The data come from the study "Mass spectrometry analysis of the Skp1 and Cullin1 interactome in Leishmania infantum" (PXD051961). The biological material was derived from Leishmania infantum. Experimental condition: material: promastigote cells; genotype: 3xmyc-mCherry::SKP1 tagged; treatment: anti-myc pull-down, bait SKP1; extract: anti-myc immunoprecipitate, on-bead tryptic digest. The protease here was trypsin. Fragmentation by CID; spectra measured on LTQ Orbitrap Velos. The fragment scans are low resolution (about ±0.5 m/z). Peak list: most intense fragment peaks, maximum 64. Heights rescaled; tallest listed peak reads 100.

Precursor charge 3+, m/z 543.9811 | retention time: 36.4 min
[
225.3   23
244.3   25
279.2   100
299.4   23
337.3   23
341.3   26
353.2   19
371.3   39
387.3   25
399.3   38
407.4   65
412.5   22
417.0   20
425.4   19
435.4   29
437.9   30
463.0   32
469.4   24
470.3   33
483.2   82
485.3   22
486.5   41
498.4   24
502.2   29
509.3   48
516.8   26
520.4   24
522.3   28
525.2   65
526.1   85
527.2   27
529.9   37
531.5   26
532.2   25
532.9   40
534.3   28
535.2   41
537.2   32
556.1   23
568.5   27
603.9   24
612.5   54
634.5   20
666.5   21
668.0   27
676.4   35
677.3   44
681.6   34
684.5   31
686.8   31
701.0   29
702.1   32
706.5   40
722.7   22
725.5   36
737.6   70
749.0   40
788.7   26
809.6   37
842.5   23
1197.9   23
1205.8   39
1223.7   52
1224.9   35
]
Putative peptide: GVAGALVLSGVDAIKPY
P(correct): 99%
Modifications: none; Elemental formula: C75H124N18O22; Mass error: +4.7 ppm; Intensity explained: 30%; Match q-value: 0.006; Protein's organism: Leishmania infantum; Cleavage: one end was not made by the enzyme; Residues the ladder does not order: G1-V2, G4-L6, S9-V11, D12-A13, P16-Y17
Peaks accounted for: 279.2 = y2; 341.3 = b8 2+; 407.4 = y3; 463.0 = b11 2+; 469.4 = b6; 520.4 = y4; 556.1 = b13 2+; 568.5 = b7; 612.5 = b14 2+; 676.4 = b15 2+; 681.6 = b8; 702.1 = y14 2+; 706.5 = y6; 737.6 = y15 2+; 1223.7 = b14; 1224.9 = b14 13C